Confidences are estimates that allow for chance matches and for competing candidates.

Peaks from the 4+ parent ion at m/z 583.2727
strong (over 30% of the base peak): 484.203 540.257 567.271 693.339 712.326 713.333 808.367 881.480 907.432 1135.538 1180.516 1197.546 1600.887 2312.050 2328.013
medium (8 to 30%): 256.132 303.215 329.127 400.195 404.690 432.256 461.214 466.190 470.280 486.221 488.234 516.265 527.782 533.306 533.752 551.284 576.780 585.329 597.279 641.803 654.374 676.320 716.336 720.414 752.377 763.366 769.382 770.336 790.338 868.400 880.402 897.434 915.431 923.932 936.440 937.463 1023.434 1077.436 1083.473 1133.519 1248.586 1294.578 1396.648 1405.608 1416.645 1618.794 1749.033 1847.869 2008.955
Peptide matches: {"HSVC(cam)IN(deam)GKWNPEVDC(cam)TEKR": "95%"}
Theoretical neutral mass: 2329.0580 Da; Precursor error: +1.6 ppm; Explained intensity: 53%; Precursor neutral mass: 2329.062 Da; Order not shown by the fragments: H1-C4, G7-K8, W9-N10, K18-R19
Peaks accounted for: 303.215 y2; 404.690 y6++; 432.256 y3; 466.190 b4-H2O; 484.203 b4; 533.306 y4; 533.752 b9-NH3++; 540.257 y13+++; 567.271 y9++; 597.279 b5; 676.320 y5-NH3; 693.339 y5; 712.326 b12++; 790.338 y6-H2O; 808.367 y6; 880.402 b8-NH3; 897.434 b8; 907.432 y7; 915.431 y15-NH3++; 923.932 y15++; 1133.519 y9; 1180.516 b10-NH3; 1197.546 b10; 1294.578 b11; 1405.608 b12-H2O; 1416.645 y11-NH3; 1618.794 y13

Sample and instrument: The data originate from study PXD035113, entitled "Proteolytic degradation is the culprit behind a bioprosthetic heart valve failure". The sample under study is from Homo sapiens. Digested with trypsin. Spectrometer: maXis.